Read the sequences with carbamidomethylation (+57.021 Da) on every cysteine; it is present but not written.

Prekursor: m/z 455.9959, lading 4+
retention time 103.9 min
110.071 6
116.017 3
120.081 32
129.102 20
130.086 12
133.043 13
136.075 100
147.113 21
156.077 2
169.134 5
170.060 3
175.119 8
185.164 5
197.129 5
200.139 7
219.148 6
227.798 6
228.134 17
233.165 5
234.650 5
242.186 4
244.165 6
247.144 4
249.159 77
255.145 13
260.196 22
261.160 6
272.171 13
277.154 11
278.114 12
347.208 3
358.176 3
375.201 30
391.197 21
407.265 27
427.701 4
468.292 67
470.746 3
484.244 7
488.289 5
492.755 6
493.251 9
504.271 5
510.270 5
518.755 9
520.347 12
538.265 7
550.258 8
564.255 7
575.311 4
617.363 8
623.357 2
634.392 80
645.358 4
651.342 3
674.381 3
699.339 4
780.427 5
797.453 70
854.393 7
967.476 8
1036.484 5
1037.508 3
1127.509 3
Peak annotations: y1+ (175.119), y2+ (272.171), y4+ (468.292), y4++ (234.650), b2+ (247.144), b7+ (854.393), b7++ (427.701), b8+ (967.476), b8++ (484.244), b9+ (1127.509), b9++ (564.255), y2-NH3+ (255.145), a2+ (219.148), imm H (110.071), imm F (120.081), imm C(cam) (133.043)
Top candidate: VFFHHGELCIIPVPR
Posterior probability: 99%
Chemical formula: C86H129N23O19S; Theoretical neutral mass: 1819.9556 Da; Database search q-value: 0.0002; Source protein: Protein ecdysoneless homolog (Ecd, Q9CS74); Protein's organism: Mus musculus; Order not shown by the fragments: V1-F2, F3-E7, P12-V13
Looks chimeric with: LYNLFLK, charge 2, m/z 455.77; its peaks: y1+ (147.113), y2+ (260.196), b2+ (277.154), b3+ (391.197), y3+ (407.265), y4+ (520.347), y5+ (634.392), y6+ (797.453)

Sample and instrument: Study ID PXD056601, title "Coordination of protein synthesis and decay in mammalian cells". Origin (species): Mus musculus. The proteins had been digested by trypsin. Fragment spectra were generated by HCD and measured on Orbitrap Exploris 480.